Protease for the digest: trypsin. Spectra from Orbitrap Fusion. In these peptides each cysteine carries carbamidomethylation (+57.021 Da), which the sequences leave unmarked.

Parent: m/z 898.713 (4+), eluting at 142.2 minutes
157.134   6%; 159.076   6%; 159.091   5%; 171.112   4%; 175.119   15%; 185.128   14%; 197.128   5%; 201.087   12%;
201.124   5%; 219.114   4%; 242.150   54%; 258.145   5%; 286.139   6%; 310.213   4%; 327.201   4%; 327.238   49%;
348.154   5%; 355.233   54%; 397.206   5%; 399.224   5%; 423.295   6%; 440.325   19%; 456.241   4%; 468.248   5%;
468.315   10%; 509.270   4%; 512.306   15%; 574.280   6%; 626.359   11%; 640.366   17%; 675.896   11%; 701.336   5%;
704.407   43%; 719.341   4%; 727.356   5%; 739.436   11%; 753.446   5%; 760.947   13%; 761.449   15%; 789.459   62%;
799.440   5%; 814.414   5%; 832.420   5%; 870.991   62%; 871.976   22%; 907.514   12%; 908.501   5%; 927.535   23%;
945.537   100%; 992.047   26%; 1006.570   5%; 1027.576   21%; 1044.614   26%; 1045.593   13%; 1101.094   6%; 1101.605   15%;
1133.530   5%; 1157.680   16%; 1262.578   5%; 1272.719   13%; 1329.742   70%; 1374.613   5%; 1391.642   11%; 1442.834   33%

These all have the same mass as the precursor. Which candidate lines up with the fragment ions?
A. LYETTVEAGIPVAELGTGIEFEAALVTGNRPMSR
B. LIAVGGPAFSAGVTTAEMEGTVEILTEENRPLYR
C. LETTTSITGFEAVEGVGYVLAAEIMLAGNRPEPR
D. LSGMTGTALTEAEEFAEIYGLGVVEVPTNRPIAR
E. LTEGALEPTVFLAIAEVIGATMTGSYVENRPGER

Option: D; peptide: LSGMTGTALTEAEEFAEIYGLGVVEVPTNRPIAR.

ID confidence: secure, 99%
Fragment matches: {"y_1": 175.119, "b_2": 201.124, "b_3": 258.145, "GLGV internal": 327.201, "EFA internal": 348.154, "y_9^2": 512.306, "y_11^2": 626.359, "y_12^2": 675.896, "b_8-18": 701.336, "y_13^2": 704.407, "b_8": 719.341, "y_14^2": 760.947, "y_14^2 iso1": 761.449, "y_15^2": 789.459, "b_9-18": 814.414, "b_9": 832.420, "y_16^2": 870.991, "y_8-17": 907.514, "y_17^2": 927.535, "y_18^2": 992.047, "y_9-17": 1006.570, "y_19^2": 1027.576, "y_20^2": 1101.094, "y_20^2 iso1": 1101.605, "b_12": 1133.530, "b_13": 1262.578, "b_14": 1391.642}
Probably co-isolated: LAGLIGDLVPVEAAFALK [z=2] - b_2 185.128, b_3 242.150, b_4 355.233, b_5 468.315, b_7 640.366, b_8 753.446, y_9 945.537, y_10 1044.614, y_12 1272.719, y_13 1329.742